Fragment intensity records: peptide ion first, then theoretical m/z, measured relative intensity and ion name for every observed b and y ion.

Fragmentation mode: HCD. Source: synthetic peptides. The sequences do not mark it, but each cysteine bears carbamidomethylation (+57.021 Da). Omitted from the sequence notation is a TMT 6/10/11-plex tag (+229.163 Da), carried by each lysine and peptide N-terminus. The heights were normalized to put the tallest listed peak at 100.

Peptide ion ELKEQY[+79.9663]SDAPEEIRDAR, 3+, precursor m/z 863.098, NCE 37
175.119 17 y1
246.156 100 y2
315.688 8 y5++
359.213 17 b1
361.183 10 y3
380.209 2 y6++
415.281 8 b3++
472.297 6 b2
479.802 10 b4++
493.257 10 y8++
528.775 57 y9++
543.832 12 b5++
586.289 3 y10++
629.805 3 y11++
630.368 5 y5
665.346 3 b6++
708.862 3 b7++
759.411 3 y6
766.376 43 b8++
801.894 8 b9++
829.555 5 b3
914.942 2 b11++
958.597 5 b4
979.463 5 b12++
985.506 5 y8
1056.543 15 y9
1086.656 2 b5
1114.056 5 b14++
1171.570 11 y10
1207.088 3 b16++
1531.745 12 b8

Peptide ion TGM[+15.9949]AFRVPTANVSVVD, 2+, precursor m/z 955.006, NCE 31
233.113 19 y2
331.218 12 b1
388.239 4 b2
535.275 4 b3
696.369 27 b11++
745.903 31 b12++
789.419 100 b13++
838.953 85 b14++
888.487 73 b15++
901.463 12 y9
909.481 8 b6
1008.550 4 b7
1374.738 4 y13

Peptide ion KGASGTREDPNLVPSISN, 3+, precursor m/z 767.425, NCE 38
133.061 6 y1
220.093 10 y2
294.218 2 b1++
333.177 3 y3
517.262 10 y5
558.848 3 b7++
587.428 6 b1
623.369 4 b8++
680.883 100 b9++
729.414 3 y7
786.431 45 b11++
842.973 34 b12++
892.507 18 b13++
941.033 1 b14++
984.549 3 b15++

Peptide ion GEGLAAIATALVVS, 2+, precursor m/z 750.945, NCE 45
205.118 1 y2
416.234 2 b2
473.256 4 b3
586.340 14 b4
657.377 43 b5
728.414 100 b6
841.498 12 b7
912.535 5 b8
1013.583 2 b9

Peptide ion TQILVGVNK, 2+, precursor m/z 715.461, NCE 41
331.218 41 b1
376.276 34 y1
459.276 100 b2
490.319 45 y2
572.361 86 b3
589.387 15 y3
646.409 74 y4
685.445 80 b4
745.477 40 y5
784.513 37 b5
841.534 29 b6
858.561 31 y6
940.603 11 b7
971.645 10 y7
1054.646 5 b8
1099.704 6 y8

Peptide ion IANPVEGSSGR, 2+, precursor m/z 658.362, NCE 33
175.119 26 y1
343.254 62 b1
414.291 43 b2
463.226 49 y5
528.334 77 b3
592.269 5 y6
625.387 5 b4
724.456 23 b5
788.390 72 y8
853.498 37 b6
902.433 32 y9
910.520 12 b7
973.470 100 y10
997.552 6 b8

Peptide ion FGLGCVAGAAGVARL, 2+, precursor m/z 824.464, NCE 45
288.203 12 y2
359.240 10 y3
377.239 76 b1
434.260 100 b2
458.309 5 y4
515.330 9 y5
547.344 46 b3
586.367 7 y6
604.366 44 b4
657.404 4 y7
714.426 13 y8
764.396 98 b5
785.463 14 y9
863.465 33 b6
884.531 10 y10
934.502 22 b7
991.523 35 b8
1062.560 15 b9
1101.583 15 y12
1133.598 6 b10
1190.619 7 b11
1214.667 4 y13
1271.689 10 y14

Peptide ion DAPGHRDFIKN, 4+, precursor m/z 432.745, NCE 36
133.061 29 y1
288.494 2 b6+++
326.837 32 b7+++
345.197 43 b1
354.187 2 b5++
375.859 4 b8+++
416.234 56 b2
432.238 6 b6++
489.751 100 b7++
490.319 47 y2
511.303 3 y6++
513.287 2 b3
532.640 23 b10+++
563.286 38 b8++
570.308 11 b4
579.833 4 y7++
603.403 2 y3
608.343 8 y8++
619.828 4 b9++
656.870 1 y9++

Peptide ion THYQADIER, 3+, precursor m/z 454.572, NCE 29
175.119 17 y1
234.642 18 b2++
304.162 6 y2
316.174 13 b3++
331.218 11 b1
380.203 41 b4++
415.722 8 b5++
417.246 23 y3
447.719 6 y7++
468.277 100 b2
473.235 23 b6++
516.249 2 y8++
529.777 1 b7++
532.273 26 y4
594.298 2 b8++
603.310 78 y5
631.340 24 b3
731.368 38 y6
894.432 10 y7

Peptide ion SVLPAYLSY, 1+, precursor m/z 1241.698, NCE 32
269.113 1 y2
317.202 14 b1
416.271 57 b2
529.355 100 b3
626.407 6 b4
697.445 31 b5
713.350 9 y6
826.435 3 y7
860.508 37 b6
973.592 23 b7
1060.624 11 b8

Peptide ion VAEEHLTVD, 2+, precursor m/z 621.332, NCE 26
233.113 3 y2
334.161 3 y3
398.214 62 b5++
447.245 3 y4
454.756 48 b6++
505.279 100 b7++
529.318 7 b3
554.814 29 b8++
584.304 2 y5
658.361 19 b4
713.346 1 y6
795.420 25 b5
908.504 17 b6
1009.552 1 b7

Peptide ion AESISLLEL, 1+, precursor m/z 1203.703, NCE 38
301.207 31 b1
430.250 64 b2
517.282 100 b3
630.366 46 b4
717.398 84 b5
830.482 23 b6
943.566 9 b7
1072.609 4 b8

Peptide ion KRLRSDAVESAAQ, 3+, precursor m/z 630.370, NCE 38
147.076 100 y1
218.114 39 y2
506.861 5 b4++
607.890 48 b6++
643.409 8 b7++
692.943 7 b8++
757.464 28 b9++
800.980 37 b10++
836.499 59 b11++
872.018 36 b12++